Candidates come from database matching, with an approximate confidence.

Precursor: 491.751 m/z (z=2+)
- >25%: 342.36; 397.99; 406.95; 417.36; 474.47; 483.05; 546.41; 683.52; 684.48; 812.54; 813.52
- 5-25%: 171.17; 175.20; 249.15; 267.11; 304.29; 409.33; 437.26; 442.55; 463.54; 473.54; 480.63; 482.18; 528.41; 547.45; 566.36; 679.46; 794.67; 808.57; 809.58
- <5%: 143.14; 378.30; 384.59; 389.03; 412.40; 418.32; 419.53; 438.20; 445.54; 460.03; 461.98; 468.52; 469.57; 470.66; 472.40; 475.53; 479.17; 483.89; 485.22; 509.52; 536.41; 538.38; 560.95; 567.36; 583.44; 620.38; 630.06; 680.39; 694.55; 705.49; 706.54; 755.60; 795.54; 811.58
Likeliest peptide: GIEHELER
ID confidence: near certain
Mods: none | Elemental formula: C41H67N13O15 | Theoretical neutral mass: 981.4880 Da | Matched intensity: 81% | Cleavages seen: 7 of 7 | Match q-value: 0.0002 | Precursor neutral mass: 981.487 Da | Order taken from the database: none
Interpreted peaks: 175.20 y1, 304.29 y2, 417.36 y3, 546.41 y4, 683.52 y5, 342.36 y5++, 812.54 y6, 406.95 y6++, 463.54 y7++, 171.17 b2, 437.26 b4, 566.36 b5, 679.46 b6, 808.57 b7, 528.41 y4-H2O, 397.99 y6-H2O++, 143.14 a2, 409.33 a4, 538.38 a5, 483.05 prec-H2O++, 418.32 y3 13C, 438.20 b4 13C, 547.45 y4 13C, 567.36 b5 13C, 680.39 b6 13C, 684.48 y5 13C, 809.58 b7 13C, 813.52 y6 13C

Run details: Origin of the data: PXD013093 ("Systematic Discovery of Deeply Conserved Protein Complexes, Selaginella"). The sample derives from Selaginella moellendorffii. Recorded for this sample: run type: fraction series; material: green tissue; extract: native protein extract, size exclusion chromatography; fraction: SEC fraction 06. Protein digestion was performed with trypsin. MS used: Orbitrap Fusion Lumos. Low-resolution MS/MS; allow 0.5 m/z on fragment masses.